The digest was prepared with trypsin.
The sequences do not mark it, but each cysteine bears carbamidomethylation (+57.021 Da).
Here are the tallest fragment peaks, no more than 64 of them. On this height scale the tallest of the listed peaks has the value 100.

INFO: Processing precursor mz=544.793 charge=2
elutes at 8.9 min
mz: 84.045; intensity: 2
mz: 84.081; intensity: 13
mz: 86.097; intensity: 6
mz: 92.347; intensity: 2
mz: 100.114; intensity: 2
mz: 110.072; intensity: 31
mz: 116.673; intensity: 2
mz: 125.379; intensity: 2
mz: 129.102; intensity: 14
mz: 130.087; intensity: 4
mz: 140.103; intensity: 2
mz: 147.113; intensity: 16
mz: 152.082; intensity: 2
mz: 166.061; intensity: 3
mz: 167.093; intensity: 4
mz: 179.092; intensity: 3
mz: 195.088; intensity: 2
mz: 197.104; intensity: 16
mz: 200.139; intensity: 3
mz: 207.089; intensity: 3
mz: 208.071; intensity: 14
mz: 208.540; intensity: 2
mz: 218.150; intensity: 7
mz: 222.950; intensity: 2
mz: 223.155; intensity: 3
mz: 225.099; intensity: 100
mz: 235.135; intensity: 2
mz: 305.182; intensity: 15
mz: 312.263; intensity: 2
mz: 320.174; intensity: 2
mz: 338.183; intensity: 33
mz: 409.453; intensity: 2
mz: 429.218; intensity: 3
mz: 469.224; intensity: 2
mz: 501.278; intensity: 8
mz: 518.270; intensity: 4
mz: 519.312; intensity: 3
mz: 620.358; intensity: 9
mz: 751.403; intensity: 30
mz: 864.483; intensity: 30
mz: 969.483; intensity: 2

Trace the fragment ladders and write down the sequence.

Precursor: m/z 544.793; charge: 2+; neutral mass: 1087.571 Da.

The y series goes from the C-terminus, and its starting value is water plus a proton (19.018):
y1 147.113: +128.095 = K
y2 218.150: +71.037 = A
y3 305.182: +87.032 = S
y5 519.312: +214.130 = a gap that fits L/I + T (order open)
y6 620.358: +101.046 = T
y7 751.403: +131.045 = M
y8 864.483: +113.080 = L/I
Difference between MH+ and the last y ion: 224.10 = a gap that fits H + S (order open)

Reading the b ions from the N-terminus, with a proton (1.007) as the start:
b2 225.099: +224.092 = a gap that fits H + S (order open)
b3 338.183: +113.084 = L/I
b4 469.224: +131.041 = M

These singly charged ions give only part of the sequence: <224.092>LMT<214.130>SAK. Read L as L or I.

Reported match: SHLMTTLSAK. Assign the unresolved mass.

Gap 224.092 -> SH (224.091)
Gap 214.130 -> TL (214.132)
Total: 1087.570 Da calculated, 1087.571 Da from the precursor.

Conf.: 99%
Fragment annotation:
immonium K-NH3 84.081
immonium L/I 86.097
immonium H 110.072
y1-H2O 129.102
y1-NH3 130.087
y1 147.113
a2 197.104
y2-H2O 200.139
b2-H2O 207.089
y2 218.150
b2 225.099
y3 305.182
b3-H2O 320.174
b3 338.183
b4 469.224
y9++ 501.278
y5 519.312
y6 620.358
y7 751.403
y8 864.483